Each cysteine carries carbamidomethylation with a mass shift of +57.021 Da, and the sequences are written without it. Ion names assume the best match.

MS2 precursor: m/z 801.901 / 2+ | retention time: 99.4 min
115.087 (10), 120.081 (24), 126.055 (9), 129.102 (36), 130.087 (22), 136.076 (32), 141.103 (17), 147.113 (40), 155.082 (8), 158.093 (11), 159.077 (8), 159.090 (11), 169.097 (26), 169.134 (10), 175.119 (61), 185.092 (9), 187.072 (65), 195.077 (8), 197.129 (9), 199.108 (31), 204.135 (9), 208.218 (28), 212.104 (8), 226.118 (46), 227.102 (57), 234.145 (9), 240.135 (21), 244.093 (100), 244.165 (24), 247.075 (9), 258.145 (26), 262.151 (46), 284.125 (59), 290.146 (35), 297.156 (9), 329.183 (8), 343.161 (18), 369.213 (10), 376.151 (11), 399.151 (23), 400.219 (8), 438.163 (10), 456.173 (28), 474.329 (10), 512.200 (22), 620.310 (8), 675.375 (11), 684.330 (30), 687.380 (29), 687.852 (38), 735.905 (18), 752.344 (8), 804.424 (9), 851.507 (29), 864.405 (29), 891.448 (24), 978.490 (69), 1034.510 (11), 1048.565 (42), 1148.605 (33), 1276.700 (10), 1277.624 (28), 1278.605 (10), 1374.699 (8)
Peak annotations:
m/z 147.11: y1 +K
m/z 474.33: y4 +TLI
m/z 1048.57: y9
m/z 399.15: b4
m/z 456.17: b5 +G
m/z 129.10: y1-H2O
m/z 130.09: y1-NH3
m/z 195.08: b2-H2O
m/z 438.16: b5-H2O
m/z 185.09: a2
m/z 136.08: Y immonium
Best candidate: [Gln->pyro-Glu]-QTGEGVGPQEYTLIK (90%)
Mods: cyclisation to pyroglutamate on the N-terminus; Formula: C71H111N17O25; Calculated mass: 1601.7937 Da; Source protein: leucine--tRNA ligase (LARS1, A0ABI7Y1U2); Species: Felis catus; Precursor neutral mass: 1601.787 Da

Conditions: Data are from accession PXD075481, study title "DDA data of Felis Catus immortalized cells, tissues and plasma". The sample comes from Felis catus. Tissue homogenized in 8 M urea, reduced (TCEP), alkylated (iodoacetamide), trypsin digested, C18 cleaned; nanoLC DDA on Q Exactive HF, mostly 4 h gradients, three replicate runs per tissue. Recorded for this sample: material: brain tissue; health: healthy. Digest: trypsin. The instrument was Q Exactive HF, and the fragmentation method was HCD.